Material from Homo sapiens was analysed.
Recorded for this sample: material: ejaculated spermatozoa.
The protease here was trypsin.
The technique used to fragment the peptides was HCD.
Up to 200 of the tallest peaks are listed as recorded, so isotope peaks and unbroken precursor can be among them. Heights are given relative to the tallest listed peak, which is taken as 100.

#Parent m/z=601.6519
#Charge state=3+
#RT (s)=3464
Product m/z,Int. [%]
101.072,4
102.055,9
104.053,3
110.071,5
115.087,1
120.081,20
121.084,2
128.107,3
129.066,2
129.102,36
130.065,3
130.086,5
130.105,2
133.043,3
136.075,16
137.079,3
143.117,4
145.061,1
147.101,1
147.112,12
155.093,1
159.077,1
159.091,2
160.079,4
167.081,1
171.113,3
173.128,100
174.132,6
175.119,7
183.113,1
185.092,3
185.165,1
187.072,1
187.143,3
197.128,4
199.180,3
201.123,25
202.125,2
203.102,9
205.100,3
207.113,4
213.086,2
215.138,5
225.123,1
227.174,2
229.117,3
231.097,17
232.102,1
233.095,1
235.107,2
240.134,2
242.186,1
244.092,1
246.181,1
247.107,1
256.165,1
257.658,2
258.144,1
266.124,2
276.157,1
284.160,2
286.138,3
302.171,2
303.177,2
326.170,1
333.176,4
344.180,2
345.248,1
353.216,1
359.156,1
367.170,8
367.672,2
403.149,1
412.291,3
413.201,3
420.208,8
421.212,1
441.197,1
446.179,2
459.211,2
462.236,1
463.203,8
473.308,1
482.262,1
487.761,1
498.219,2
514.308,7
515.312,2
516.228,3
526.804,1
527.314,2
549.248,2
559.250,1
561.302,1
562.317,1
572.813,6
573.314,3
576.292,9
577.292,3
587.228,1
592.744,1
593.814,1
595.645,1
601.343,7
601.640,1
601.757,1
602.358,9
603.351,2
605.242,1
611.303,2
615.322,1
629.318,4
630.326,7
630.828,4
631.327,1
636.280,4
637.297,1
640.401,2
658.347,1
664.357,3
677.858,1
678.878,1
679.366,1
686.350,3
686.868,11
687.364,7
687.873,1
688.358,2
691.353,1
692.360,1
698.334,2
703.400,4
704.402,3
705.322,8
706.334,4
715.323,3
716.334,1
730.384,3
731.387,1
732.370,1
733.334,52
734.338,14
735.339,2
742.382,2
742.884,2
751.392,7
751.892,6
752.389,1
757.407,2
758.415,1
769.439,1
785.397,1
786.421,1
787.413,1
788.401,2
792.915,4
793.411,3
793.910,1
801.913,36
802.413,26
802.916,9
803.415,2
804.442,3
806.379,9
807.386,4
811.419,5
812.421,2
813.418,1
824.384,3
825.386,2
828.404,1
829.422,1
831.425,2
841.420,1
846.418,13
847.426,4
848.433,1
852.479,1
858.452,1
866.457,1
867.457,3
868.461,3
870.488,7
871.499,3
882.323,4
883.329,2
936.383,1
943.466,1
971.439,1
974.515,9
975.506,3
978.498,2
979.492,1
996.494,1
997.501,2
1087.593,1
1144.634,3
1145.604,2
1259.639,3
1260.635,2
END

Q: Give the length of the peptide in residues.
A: 17 residues long.

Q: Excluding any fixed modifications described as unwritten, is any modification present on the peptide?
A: The answer is no.

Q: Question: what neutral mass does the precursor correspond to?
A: 1801.934 Da [(m/z − 1.00728) × 3].

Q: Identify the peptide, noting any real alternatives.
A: SLTELDGLKIPSESGEK 0.99

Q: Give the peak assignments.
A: 147.112: y1, 276.157: y2, 333.176: y3, 420.208: y4, 549.248: y5, 636.280: y6, 733.334: y7, 367.170: y7 2+, 846.418: y8, 974.515: y9, 487.761: y9 2+, 1087.593: y10, 572.813: y11 2+, 1259.639: y12, 630.326: y12 2+, 686.868: y13 2+, 751.392: y14 2+, 801.913: y15 2+, 858.452: y16 2+, 201.123: b2, 302.171: b3, 829.422: b8, 129.102: y1-H2O, 130.086: y1-NH3, 258.144: y2-H2O, 266.124: y5-H2O 2+, 715.323: y7-H2O, 828.404: y8-H2O, 677.858: y13-H2O 2+, 742.382: y14-H2O 2+, 792.915: y15-H2O 2+, 183.113: b2-H2O, 284.160: b3-H2O, 413.201: b4-H2O, 698.334: b7-H2O, 811.419: b8-H2O, 526.804: b10-H2O 2+, 173.128: a2, 595.645: precursor-H2O 3+, 143.117: internal-GL-CO, 145.061: internal-SG, 159.077: internal-GE-CO, 167.081: internal-PS-H2O, 171.113: internal-GL, 185.092: internal-PS, 187.072: internal-GE, 187.143: internal-LT-CO, 197.128: internal-LT-H2O, 203.102: internal-TE-CO, 213.086: internal-TE-H2O, 215.138: internal-LT, 229.117: internal-LD, 231.097: internal-TE, 242.186: internal-LK, 286.138: internal-LDG, 326.170: internal-LTE-H2O, 344.180: internal-LTE, 412.291: internal-GLKI, 459.211: internal-TELD, 587.228: internal-PSESGE, 102.055: immonium E, 130.105: y1-H2O 13C, 174.132: a2 13C, 202.125: b2 13C, 232.102: internal-TE 13C, 367.672: y7 2+ 13C, 421.212: y4 13C, 573.314: y11 2+ 13C, 630.828: y12 2+ 13C, 631.327: y12 2+ 13C2, 687.364: y13 2+ 13C, 734.338: y7 13C, 735.339: y7 13C2, 742.884: y14-H2O 2+ 13C, 751.892: y14 2+ 13C, 752.389: y14 2+ 13C2, 793.411: y15-H2O 2+ 13C, 793.910: y15-H2O 2+ 13C2, 802.413: y15 2+ 13C, 802.916: y15 2+ 13C2, 803.415: y15 2+ 13C3, 812.421: b8-H2O 13C, 813.418: b8-H2O 13C2, 847.426: y8 13C, 848.433: y8 13C2, 1260.635: y12 13C

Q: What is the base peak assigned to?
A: Peak m/z 173.128 -> a2: the first 2 residues (SL), charge 1+, minus CO.

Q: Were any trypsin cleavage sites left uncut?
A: Missed cleavage count: 1; located after K9.